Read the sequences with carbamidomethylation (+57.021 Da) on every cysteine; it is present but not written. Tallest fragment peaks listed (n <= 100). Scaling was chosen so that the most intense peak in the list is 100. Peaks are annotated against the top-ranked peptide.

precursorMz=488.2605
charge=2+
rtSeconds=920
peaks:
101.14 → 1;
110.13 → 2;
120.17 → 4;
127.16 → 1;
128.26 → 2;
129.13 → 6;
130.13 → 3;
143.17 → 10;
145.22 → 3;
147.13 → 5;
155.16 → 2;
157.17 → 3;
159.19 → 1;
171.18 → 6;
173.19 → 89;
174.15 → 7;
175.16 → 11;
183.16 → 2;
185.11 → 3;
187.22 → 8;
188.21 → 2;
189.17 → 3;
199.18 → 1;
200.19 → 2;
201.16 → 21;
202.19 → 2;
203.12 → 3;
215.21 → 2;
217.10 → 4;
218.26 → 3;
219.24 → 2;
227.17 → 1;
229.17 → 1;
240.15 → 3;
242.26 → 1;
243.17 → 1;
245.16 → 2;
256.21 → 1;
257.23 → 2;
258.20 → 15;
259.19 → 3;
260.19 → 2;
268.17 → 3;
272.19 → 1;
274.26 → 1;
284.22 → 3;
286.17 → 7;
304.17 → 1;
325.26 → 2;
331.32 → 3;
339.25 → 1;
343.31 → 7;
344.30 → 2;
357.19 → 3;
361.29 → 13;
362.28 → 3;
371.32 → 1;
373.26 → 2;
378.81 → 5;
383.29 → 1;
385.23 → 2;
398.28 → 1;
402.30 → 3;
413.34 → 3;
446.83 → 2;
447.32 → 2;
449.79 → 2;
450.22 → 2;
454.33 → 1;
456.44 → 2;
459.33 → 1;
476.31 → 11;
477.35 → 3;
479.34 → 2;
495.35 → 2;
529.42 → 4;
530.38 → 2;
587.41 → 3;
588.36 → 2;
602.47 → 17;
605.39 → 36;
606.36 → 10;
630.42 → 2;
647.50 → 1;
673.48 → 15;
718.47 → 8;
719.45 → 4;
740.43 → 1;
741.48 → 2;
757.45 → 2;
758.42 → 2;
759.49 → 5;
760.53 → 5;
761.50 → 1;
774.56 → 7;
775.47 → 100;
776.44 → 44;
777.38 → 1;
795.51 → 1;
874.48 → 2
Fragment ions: 175.16 -> y1+; 361.29 -> y3+; 476.31 -> y4+; 605.39 -> y5+; 718.47 -> y6+; 775.47 -> y7+; 201.16 -> b2+; 258.20 -> b3+; 157.17 -> y1-H2O+; 758.42 -> y7-NH3+; 183.16 -> b2-H2O+; 240.15 -> b3-H2O+; 173.19 -> a2+; 362.28 -> y3+ isotope; 477.35 -> y4+ isotope; 606.36 -> y5+ isotope; 719.45 -> y6+ isotope; 776.44 -> y7+ isotope
Top candidate: SLGIEDSVR, secure
Calculated monoisotopic mass: 974.5033 Da | Matched intensity: 61% | Cleavages seen: 6 of 8 | Source protein: Polyprenyl synthetase (Nmar_0312, A9A424) | Residues: 281-289 | Species: Nitrosopumilus maritimus | Neutral mass: 974.506 Da | Stretches of unproven order: S1-L2, S7-V8

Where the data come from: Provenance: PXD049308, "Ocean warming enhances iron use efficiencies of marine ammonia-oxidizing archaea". Source species: Nitrosopumilus maritimus SCM1. The sample: strain: SCM1; material: whole cells; medium: trace metal clean medium with 1 mM ammonia. Enzyme used for proteolysis: trypsin. MS instrument: Orbitrap Fusion. MS2 resolution: low (0.5 m/z tolerance).